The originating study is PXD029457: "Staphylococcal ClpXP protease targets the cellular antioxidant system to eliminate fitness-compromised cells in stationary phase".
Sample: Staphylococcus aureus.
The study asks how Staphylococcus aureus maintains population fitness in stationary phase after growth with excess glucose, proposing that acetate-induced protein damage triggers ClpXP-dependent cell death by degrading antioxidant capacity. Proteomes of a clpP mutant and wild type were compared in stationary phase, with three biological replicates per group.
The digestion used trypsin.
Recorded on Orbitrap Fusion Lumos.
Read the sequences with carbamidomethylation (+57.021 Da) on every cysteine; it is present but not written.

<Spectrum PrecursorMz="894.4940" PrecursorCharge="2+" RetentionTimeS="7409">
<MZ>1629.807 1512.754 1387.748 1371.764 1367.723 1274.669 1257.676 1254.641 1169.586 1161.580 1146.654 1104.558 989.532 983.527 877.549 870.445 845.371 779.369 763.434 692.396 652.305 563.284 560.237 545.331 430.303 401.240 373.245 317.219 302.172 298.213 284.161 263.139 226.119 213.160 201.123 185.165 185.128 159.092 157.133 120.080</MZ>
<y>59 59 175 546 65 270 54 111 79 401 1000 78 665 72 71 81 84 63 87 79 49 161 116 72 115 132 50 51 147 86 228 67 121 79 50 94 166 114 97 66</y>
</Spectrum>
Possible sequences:
* TSLVLLGDPEAFDIGLK | almost certain, 99%
Monoisotopic mass: 1786.9717 Da | Precursor mass error: +1.0 ppm | Matched intensity: 48% | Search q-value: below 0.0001
Assignments:
317.22: y3
430.30: y4
545.33: y5
692.40: y6
763.43: y7
989.53: y9
1104.56: y10
1161.58: y11
1274.67: y12
1387.75: y13
302.17: b3
401.24: b4
284.16: b3-H2O
373.25: a4
185.17: internal LV-CO
201.12: internal SL
213.16: internal LV
560.24: internal PEAFD
120.08: imm. F